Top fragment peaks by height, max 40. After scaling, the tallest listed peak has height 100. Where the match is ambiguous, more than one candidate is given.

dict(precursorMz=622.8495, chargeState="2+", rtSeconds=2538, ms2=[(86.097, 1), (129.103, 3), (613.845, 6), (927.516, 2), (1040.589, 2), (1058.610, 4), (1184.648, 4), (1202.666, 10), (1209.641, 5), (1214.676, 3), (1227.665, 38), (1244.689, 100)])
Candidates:
1. RLEESRRLW (fair, 75%)
2. WKTRLNQLW (speculative, 10%)
Peak annotations (top candidate): 927.516 [b7], 1040.589 [b8 +L], 613.845 [p-H2O++], 1244.689 [p], 86.097 [imm. L/I]

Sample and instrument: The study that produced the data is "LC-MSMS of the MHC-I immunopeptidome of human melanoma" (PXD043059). Taxon: Homo sapiens. Recorded for this sample: extract: MHC class I immunoprecipitated peptides. Digestion enzyme: none used. Source instrument: orbitrap.